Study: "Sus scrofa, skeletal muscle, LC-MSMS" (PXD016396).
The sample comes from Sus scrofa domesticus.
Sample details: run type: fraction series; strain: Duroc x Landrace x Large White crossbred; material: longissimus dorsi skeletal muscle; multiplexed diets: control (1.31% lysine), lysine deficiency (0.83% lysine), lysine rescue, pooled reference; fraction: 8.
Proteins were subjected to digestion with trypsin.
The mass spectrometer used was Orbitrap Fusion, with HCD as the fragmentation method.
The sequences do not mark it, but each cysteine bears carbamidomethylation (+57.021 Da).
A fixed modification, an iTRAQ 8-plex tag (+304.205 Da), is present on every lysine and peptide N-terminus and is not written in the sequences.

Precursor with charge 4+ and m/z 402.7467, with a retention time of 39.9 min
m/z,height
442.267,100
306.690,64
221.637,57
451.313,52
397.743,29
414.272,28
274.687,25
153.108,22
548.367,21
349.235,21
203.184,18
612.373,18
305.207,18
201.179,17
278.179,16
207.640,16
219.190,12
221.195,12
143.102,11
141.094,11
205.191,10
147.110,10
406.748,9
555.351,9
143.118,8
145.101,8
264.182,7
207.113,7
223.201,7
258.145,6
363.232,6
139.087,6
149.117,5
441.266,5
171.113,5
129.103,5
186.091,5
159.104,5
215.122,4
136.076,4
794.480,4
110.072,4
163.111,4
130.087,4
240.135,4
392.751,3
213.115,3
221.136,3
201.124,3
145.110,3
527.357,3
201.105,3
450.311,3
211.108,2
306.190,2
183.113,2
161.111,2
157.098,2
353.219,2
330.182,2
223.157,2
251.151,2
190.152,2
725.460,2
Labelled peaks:
451.313	y1 +K
548.367	y2 +P
274.687	y2++
442.267	b1 +H
221.637	b1++
555.351	b2 +I
278.179	b2++
612.373	b3 +G
306.690	b3++
725.460	b4 +I
363.232	b4++
406.748	b5++ +S
794.480	b5-H2O
397.743	b5-H2O++
414.272	a1
527.357	a2
143.118	internal IG-CO
171.113	internal IG
240.135	internal GIS-H2O
258.145	internal GIS
110.072	H immonium
305.207	whole tag
Top candidate: HIGISFTPK (0.99)
Chemical formula: C61[13C]14H122N18[15N]2O18 | Theoretical neutral mass: 1606.9656 Da | Precursor mass error: -4.9 ppm | Bond coverage: 7 of 8 | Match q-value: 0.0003 | Observed mass: 1606.958 Da